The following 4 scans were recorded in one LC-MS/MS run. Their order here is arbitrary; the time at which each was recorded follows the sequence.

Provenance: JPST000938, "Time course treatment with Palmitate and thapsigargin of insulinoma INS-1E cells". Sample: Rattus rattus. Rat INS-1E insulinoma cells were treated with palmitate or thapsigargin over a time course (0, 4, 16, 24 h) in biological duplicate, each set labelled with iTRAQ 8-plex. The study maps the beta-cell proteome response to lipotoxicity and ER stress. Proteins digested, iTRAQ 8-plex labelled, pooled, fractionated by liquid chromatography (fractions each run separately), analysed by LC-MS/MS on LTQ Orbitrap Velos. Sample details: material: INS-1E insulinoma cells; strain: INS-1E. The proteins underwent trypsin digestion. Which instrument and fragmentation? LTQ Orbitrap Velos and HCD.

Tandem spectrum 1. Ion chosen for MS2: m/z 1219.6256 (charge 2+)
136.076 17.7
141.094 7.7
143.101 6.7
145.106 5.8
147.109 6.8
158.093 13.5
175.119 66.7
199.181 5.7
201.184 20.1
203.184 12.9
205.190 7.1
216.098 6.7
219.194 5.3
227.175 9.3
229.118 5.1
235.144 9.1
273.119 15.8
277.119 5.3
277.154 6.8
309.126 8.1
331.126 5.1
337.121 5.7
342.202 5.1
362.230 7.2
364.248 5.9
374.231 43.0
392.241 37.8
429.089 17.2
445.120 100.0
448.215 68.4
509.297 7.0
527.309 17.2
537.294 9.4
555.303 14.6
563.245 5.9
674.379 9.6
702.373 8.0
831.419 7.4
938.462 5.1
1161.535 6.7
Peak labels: 175.119 y1, 448.215 y4, 563.245 y5, 938.462 y8, 392.241 b1, 555.303 b2, 702.373 b3, 831.419 b4, 1161.535 b7, 158.093 y1-17, 273.119 y2-17, 537.294 b2-18, 364.248 a1, 527.309 a2, 674.379 a3, 199.181 int. IL-28, 216.098 int. NT, 227.175 int. IL, 229.118 int. DI, 277.119 int. FE, 277.154 int. IY, 331.126 int. NTD, 342.202 int. DIL, 136.076 imm. Y
ID: (itraq8)-SYFENTDILIYVIDSADR (confidence 0.99)
tR = 57.3 min

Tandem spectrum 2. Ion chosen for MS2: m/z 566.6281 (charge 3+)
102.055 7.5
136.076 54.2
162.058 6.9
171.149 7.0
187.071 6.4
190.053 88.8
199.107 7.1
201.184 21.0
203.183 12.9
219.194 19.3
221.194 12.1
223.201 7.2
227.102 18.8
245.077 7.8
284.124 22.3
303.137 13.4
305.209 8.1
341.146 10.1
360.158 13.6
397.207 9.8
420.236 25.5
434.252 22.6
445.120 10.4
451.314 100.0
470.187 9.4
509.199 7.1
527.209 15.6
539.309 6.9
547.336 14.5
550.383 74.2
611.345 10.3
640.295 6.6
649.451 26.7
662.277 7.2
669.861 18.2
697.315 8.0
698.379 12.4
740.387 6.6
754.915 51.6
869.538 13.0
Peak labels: 451.314 y1, 550.383 y2, 649.451 y3, 869.538 y5, 669.861 y10^2+, 698.379 y11^2+, 754.915 y12^2+, 190.053 b1, 303.137 b2, 360.158 b3, 162.058 a1, 187.071 int. EG, 199.107 int. PE-28, 227.102 int. PE, 284.124 int. GPE, 341.146 int. GPEG, 397.207 int. LGPE, 470.187 int. PEGGE, 527.209 int. PEGGEG, 102.055 imm. E, 136.076 imm. Y, 305.209 intact tag
ID: (ac)-M(ox)LGPEGGEGYVVK(itraq8) (confidence 0.99)
tR = 39.9 min

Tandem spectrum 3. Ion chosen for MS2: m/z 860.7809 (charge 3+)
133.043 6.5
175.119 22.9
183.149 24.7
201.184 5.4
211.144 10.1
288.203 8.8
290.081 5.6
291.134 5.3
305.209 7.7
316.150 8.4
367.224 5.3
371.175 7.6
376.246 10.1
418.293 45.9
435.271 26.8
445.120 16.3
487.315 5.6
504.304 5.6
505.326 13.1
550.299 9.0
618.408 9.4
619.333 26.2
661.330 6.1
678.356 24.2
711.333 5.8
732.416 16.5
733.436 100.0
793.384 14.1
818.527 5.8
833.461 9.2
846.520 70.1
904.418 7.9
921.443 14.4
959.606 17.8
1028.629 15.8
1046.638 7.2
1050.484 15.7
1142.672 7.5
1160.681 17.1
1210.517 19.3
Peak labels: 175.119 y1, 288.203 y2, 435.271 y3, 550.299 y4, 678.356 y5, 793.384 y6, 921.443 y7, 1050.484 y8, 1210.517 y9, 418.293 b1, 505.326 b2, 618.408 b3, 733.436 b4, 846.520 b5, 959.606 b6, 1046.638 b7, 1160.681 b8, 661.330 y5-17, 904.418 y7-17, 487.315 b2-18, 1028.629 b7-18, 1142.672 b8-18, 818.527 a5, 183.149 int. PL-28, 211.144 int. PL, 290.081 int. C(cam)E, 316.150 int. SLD, 371.175 int. PLC(cam), 133.043 imm. C(cam), 305.209 intact tag
ID: (itraq8)-ISLDLLSNPLC(cam)EQDQDFLR (confidence 0.99)
tR = 52.5 min

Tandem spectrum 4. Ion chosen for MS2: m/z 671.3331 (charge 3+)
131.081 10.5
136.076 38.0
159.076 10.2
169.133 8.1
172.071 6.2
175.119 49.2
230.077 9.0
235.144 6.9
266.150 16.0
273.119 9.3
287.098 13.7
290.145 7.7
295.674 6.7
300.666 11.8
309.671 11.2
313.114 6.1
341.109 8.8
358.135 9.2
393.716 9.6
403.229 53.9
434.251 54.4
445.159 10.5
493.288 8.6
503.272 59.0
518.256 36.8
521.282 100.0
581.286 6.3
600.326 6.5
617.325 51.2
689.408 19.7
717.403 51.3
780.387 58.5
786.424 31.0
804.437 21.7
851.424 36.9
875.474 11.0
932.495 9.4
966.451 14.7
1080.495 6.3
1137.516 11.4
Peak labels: 175.119 y1, 290.145 y2, 403.229 y3, 518.256 y4, 617.325 y5, 780.387 y6, 851.424 y7, 966.451 y8, 1080.495 y9, 1137.516 y10, 434.251 b1, 521.282 b2, 717.403 b4, 804.437 b5, 875.474 b6, 932.495 b7, 273.119 y2-17, 503.272 b2-18, 600.326 b3-18, 786.424 b5-18, 493.288 a2, 689.408 a4, 131.081 int. SA-28, 159.076 int. SA, 172.071 int. GN, 230.077 int. ND, 287.098 int. GND, 358.135 int. AGND, 136.076 imm. Y
ID: (itraq8)-ESPVSAGNDAYVDLDR (confidence 0.99)
tR = 37.7 min